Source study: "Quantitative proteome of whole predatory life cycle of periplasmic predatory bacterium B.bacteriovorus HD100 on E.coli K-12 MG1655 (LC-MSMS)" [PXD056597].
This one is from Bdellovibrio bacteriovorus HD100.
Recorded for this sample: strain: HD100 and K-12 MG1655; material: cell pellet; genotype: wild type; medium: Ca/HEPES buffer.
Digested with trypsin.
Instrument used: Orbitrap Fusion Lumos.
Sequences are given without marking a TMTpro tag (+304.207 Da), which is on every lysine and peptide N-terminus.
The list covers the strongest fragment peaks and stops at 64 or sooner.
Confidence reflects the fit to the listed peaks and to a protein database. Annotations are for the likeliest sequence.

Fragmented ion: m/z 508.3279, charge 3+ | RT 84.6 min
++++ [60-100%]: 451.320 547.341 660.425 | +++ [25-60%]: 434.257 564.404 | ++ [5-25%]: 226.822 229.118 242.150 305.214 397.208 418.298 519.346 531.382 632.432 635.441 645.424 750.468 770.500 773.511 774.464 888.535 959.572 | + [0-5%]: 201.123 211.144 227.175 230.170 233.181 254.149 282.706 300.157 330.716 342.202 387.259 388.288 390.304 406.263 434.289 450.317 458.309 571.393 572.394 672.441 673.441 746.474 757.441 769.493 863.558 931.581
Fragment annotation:
  451.320 y1 +K
  564.404 y2 +I
  282.706 y2 2+
  635.441 y3 +A
  750.468 y4 +D
  863.558 y5 +L
  434.257 b1 +E
  547.341 b2 +L
  660.425 b3 +L
  773.511 b4 +L
  888.535 b5 +D
  959.572 b6 +A
  434.289 y1-NH3
  406.263 a1
  519.346 a2
  632.432 a3
  931.581 a6
  201.123 internal-LD-CO
  227.175 internal-LL
  229.118 internal-LD
  300.157 internal-LDA
  342.202 internal-LLD
  305.214 cleaved tag
Possible peptides:
* ELLLDAIK [99%]
Modified residues: only the fixed ones
Calculated mass: 1521.9627 Da
Mass error: -0.6 ppm
Intensity explained: 73%
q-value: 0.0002
From protein: ABC transporter, ATP-binding protein (Bd1414, Q6MN48)
Position in protein: 485-492
Neutral mass: 1521.962 Da
Residues whose order the peaks leave open: none